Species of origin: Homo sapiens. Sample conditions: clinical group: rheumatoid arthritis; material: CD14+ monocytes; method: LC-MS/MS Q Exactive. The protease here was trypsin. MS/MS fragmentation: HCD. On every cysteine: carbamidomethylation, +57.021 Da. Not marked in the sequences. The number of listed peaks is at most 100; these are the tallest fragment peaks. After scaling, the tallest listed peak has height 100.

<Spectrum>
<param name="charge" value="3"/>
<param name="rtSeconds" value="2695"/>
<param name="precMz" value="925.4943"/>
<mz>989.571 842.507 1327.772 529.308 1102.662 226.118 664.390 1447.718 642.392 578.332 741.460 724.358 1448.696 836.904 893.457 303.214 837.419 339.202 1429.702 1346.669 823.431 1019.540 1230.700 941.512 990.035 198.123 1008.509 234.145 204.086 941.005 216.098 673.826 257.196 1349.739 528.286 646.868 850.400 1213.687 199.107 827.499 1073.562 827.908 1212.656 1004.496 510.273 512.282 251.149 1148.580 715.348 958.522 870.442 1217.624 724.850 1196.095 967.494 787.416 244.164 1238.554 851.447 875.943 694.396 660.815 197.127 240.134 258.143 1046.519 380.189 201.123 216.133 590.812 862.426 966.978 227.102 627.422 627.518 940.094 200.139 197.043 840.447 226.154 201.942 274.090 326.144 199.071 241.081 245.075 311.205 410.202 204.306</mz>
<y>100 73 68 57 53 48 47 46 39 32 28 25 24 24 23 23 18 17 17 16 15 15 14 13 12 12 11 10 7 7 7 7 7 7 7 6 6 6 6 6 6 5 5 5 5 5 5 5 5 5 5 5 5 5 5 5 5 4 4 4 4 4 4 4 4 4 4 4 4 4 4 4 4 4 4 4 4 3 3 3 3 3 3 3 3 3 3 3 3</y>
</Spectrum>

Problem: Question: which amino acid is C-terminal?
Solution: It is arginine (R).

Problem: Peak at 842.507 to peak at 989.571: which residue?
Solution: Measured gap 147.064 versus residue mass 147.068: a match to phenylalanine (F).

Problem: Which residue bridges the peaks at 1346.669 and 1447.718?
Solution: The separation is 101.049, consistent with threonine (T) at residue mass 101.048.

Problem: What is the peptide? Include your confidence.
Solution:
1. KKKIEEAMDGSETPQLFTVLPEKR - 99%

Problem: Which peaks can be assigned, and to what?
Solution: 989.57 [y8] | 842.51 [y7] | 1327.77 [y11] | 529.31 [y4] | 1102.66 [y9] | 226.12 [PQ internal] | 664.39 [y11++] | 1447.72 [b13] | 642.39 [y5] | 741.46 [y6] | 724.36 [b13++] | 836.90 [b15++] | 893.46 [b16++] | 303.21 [y2] | 339.20 [PQL internal] | 1429.70 [b13-H2O] | 1346.67 [b12] | 1230.70 [y10] | 941.51 [b8-NH3] | 198.12 [PQ-CO internal] | 1008.51 [b18-H2O++] | 673.83 [b12++] | 257.20 [b2] | 528.29 [b9-H2O++] | 1213.69 [y10-NH3] | 199.11 [TP internal] | 827.50 [b7] | 1073.56 [b9] | 827.91 [b15-H2O++] | 512.28 [y4-NH3] | 715.35 [b13-H2O++] | 958.52 [b8] | 1217.62 [b11] | 851.45 [y15++] | 240.13 [EK-H2O internal] | 258.14 [EK internal] | 201.12 [TV internal] | 966.98 [b17++] | 227.10 [PE internal] | 627.42 [b5]

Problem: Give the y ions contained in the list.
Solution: y2, y4, y5, y6, y7, y8, y9, y10, y11 and y15.

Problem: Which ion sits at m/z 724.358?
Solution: The peak at m/z 724.358 is b13++: the first 13 residues (KKKIEEAMDGSET), charge 2+.